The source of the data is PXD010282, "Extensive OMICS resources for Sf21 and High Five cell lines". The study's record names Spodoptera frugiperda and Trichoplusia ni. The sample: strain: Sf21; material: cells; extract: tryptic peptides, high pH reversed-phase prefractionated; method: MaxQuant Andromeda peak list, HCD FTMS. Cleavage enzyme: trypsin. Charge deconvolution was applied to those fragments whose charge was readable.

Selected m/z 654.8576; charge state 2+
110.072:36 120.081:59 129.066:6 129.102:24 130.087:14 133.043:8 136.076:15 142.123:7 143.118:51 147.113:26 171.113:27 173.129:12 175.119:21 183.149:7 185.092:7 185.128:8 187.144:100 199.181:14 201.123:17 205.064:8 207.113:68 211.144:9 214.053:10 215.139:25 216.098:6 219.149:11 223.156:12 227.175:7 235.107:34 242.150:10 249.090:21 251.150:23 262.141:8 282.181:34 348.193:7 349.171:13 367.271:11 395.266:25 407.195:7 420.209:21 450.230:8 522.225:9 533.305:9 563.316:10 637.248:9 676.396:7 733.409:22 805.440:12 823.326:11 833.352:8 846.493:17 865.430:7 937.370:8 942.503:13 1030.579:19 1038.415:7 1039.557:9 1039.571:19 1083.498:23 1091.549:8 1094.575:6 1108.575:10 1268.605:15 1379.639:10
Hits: {"TITM(ox)ISLIASDK": "99%"}
Modifications: oxidation on M4
Chemical formula: C56H101N13O20S
Calculated monoisotopic mass: 1307.7007 Da
Error: -0.0 ppm
Matched intensity: 27%
Stretches of unproven order: T1-I2, T3-M4, S6-I8
Explained peaks:
- a(2), 187.144
- y(1), 147.113
- b(2), 215.139
- y(1)-H2O, 129.102
- y(7), 733.409
- y(4), 420.209
- y(10)-CH4SO, 1030.579
- y(8), 846.493
- y(1)-NH3, 130.087
- y(3), 349.171
- y(2), 262.141
- y(10), 1094.575